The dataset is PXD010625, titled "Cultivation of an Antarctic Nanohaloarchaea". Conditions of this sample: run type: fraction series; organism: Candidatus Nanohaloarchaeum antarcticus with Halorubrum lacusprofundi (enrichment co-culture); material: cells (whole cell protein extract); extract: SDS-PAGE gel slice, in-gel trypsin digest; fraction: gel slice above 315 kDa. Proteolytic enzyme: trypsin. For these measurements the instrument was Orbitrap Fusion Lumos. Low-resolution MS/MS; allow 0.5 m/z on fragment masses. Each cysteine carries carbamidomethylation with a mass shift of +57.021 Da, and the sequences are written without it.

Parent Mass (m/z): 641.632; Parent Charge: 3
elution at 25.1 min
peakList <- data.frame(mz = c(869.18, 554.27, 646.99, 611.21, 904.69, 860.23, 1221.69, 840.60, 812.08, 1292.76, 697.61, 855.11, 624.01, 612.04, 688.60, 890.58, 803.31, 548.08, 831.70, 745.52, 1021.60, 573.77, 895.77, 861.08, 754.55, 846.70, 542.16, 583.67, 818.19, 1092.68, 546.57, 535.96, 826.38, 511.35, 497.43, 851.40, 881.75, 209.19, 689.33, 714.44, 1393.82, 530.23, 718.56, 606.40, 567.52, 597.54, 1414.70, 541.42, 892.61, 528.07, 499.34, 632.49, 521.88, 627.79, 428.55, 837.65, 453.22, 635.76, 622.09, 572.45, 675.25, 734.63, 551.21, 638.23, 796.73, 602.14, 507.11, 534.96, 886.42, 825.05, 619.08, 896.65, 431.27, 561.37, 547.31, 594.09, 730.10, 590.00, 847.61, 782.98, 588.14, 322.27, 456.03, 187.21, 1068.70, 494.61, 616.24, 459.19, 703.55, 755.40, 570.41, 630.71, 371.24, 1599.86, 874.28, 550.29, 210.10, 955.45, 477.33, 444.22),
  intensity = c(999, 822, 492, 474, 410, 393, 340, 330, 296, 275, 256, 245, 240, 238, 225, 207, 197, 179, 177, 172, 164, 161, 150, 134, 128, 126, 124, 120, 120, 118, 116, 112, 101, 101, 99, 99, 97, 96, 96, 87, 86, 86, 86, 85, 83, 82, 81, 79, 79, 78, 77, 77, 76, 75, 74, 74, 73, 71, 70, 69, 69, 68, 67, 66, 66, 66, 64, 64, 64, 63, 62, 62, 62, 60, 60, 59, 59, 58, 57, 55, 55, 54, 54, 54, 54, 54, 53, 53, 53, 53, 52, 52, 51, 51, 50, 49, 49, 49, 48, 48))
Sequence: AHLGEREVEAEATNDGGAP, very strong, 99%
Chemical formula: C78H123N25O32
Matched intensity: 45%
Measured neutral mass: 1921.874 Da
Order not shown by the fragments: A1-H2, G4-V8
Peak annotations: 187.21 y2, 209.19 b2, 322.27 b3, 511.35 b9(2+), 530.23 y6, 611.21 b11(2+), 646.99 b12(2+), 688.60 b13-18(2+), 697.61 b13(2+), 745.52 b14-18(2+), 754.55 b14(2+), 812.08 b15(2+), 831.70 b16-18(2+) or y9, 840.60 b16(2+), 860.23 b17-18(2+), 869.18 b17(2+), 892.61 b8, 895.77 b18-18(2+), 904.69 b18(2+), 1021.60 b9, 1092.68 b10, 1221.69 b11, 1292.76 b12, 1393.82 b13